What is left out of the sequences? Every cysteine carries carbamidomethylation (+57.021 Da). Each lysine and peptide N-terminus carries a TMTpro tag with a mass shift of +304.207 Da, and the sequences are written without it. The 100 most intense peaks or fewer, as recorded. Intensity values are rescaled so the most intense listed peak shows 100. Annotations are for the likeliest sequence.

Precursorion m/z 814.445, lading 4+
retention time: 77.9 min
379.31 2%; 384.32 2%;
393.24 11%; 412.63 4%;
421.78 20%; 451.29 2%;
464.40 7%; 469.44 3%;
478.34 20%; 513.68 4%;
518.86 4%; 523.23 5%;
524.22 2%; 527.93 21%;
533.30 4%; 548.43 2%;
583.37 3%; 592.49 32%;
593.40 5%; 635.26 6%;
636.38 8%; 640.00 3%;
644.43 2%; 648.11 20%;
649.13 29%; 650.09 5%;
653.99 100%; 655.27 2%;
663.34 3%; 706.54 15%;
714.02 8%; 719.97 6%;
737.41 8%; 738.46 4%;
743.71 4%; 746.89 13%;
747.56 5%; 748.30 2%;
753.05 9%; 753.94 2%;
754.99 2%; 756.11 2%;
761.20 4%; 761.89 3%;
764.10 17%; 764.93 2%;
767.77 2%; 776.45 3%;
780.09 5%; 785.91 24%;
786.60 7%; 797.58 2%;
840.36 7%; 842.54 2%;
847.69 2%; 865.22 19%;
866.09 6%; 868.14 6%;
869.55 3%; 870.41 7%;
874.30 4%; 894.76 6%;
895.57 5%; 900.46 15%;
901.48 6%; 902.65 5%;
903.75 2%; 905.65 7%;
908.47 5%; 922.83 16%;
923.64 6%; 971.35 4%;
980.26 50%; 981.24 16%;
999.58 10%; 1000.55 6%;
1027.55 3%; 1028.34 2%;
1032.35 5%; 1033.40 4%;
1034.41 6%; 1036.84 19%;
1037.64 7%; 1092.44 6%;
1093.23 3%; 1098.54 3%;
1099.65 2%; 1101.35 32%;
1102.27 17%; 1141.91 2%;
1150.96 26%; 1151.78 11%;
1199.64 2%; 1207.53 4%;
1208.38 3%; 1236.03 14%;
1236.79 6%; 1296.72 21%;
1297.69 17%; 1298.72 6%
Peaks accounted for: 523.23: y4, 636.38: y5 +I, 737.41: y6 +T, 900.46: y7 +Y, 999.58: y8 +V, 1098.54: y9 +V, 1199.64: y10 +T, 865.22: y12++ +KP, 922.83: y13++ +D, 1036.84: y15++ +LD, 1101.35: y16++ +E, 1150.96: y17++ +V, 1236.03: y19++ +GL, 533.30: b2 +VE, 393.24: b4++ +N(deam)H, 842.54: b5 +G, 421.78: b5++, 478.34: b6++ +L, 527.93: b7++ +V, 592.49: b8++ +E, 706.54: b10++ +LD, 764.10: b11++ +D, 753.05: b15+++, 785.91: b16+++ +V, 649.13: y11++ or b9++, 653.99: y14+++ or b12+++, 980.26: y14++ or b12++, 1296.72: y11 or b9, 524.22: y4 iso1, 738.46: y6 iso1, 901.48: y7 iso1, 1000.55: y8 iso1, 1099.65: y9 iso1
Likeliest peptide: VEN(deam)HGLVELDDKPTVVYTISNFR - confident
Modifications: deamidation on N3
Formula: C134[13C]14H234N32[15N]4O45
Theoretical neutral mass: 3253.7480 Da
Bonds covered: 15 of 22
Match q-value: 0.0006
From protein: Interphotoreceptor matrix proteoglycan 2 (IMPG2, Q9BZV3)
Protein positions: 333-355
Observed mass: 3253.751 Da

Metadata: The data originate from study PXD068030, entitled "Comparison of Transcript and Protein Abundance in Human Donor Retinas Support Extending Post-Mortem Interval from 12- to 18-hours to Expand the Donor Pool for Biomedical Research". The sample is from Homo sapiens. Sample details: material: retina (macular punch inferior to fovea); mixed in multiplex: post-mortem interval 12 h and 18 h, 7 donors; fraction: high pH fraction 27% acetonitrile. Protein digestion was performed with trypsin. Fragment spectra were generated by CID and measured on Orbitrap Eclipse. Fragments were measured at unit resolution, so match them within 0.5 m/z.